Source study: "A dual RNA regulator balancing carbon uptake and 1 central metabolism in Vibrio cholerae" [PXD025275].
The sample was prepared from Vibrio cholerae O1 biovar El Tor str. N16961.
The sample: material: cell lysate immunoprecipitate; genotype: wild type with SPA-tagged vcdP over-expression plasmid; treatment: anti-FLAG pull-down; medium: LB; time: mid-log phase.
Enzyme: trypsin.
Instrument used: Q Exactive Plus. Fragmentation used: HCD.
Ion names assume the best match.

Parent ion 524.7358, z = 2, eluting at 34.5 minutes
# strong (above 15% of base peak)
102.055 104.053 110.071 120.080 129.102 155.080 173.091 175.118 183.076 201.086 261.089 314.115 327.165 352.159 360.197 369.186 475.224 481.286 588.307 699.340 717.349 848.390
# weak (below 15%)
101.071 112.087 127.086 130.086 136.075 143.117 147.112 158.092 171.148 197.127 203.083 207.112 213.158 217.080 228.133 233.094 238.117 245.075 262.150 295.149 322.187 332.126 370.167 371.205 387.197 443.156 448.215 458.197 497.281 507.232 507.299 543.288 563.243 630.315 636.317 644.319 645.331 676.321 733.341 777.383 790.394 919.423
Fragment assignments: imm. Q 101.071, a1 102.055, imm. M 104.053, imm. R-17 112.087, y1-17 158.092, a2 173.091, y1 175.118, b2-18 183.076, b2 201.086, int. AM 203.083, int. ME-28 233.094, y4^2 238.117, int. ME 261.089, b3-18 314.115, b3 332.126, y3 360.197, b4-18 443.156, y4-17 458.197, y4 475.224, y5 588.307, y6-18 699.340, y6 717.349, y7 848.390, y8 919.423
Best match: EAMEIDGQR
Posterior probability: 0.90
Modified residues: none; Molecular formula: C41H69N13O17S; Error: -8.1 ppm; Backbone bonds with an ion: 7 of 8; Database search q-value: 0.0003; Organism: Vibrio cholerae; Stretches of unproven order: G7-Q8